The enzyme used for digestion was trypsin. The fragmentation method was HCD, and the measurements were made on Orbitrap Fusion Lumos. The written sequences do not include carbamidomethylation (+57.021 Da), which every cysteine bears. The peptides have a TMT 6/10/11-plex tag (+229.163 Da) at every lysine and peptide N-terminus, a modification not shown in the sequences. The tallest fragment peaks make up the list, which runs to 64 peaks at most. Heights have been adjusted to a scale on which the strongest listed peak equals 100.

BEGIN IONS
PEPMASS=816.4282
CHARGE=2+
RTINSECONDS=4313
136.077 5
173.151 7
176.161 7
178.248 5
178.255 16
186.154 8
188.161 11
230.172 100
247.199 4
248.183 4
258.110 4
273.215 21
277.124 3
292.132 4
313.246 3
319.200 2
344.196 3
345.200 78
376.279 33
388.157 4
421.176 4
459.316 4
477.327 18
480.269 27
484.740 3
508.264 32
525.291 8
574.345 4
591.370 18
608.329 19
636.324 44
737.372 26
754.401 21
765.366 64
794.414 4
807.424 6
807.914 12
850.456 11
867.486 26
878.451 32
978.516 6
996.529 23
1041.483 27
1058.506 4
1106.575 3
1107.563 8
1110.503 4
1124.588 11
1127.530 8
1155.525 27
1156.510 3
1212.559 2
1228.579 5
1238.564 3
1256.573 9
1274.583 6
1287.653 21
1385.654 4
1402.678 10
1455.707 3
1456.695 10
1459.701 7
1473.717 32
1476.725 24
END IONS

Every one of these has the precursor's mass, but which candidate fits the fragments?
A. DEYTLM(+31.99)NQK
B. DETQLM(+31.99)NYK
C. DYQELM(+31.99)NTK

Candidate C, DYQELM(+31.99)NTK.

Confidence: very likely, 90%
Fragment assignments: 136.08 -> Imm-Y, 230.17 -> tag ion, 258.11 -> internal-QE, 277.12 -> internal-LM(+31.99), 292.13 -> internal-YQ, 345.20 -> b1, 376.28 -> y1, 421.18 -> internal-YQE, 459.32 -> y2-H2O, 477.33 -> y2, 480.27 -> a2, 508.26 -> b2, 574.35 -> y3-NH3, 591.37 -> y3, 608.33 -> a3, 636.32 -> b3, 737.37 -> y4-NH3, 754.40 -> y4, 765.37 -> b4, 807.42 -> precursor-H2O 2+, 807.91 -> precursor-NH3 2+, 850.46 -> y5-NH3, 867.49 -> y5, 878.45 -> b5, 978.52 -> y6-H2O, 996.53 -> y6, 1041.48 -> b6, 1106.58 -> y7-H2O, 1107.56 -> y7-NH3, 1124.59 -> y7, 1127.53 -> a7, 1155.53 -> b7, 1228.58 -> a8, 1238.56 -> b8-H2O, 1256.57 -> b8, 1287.65 -> y8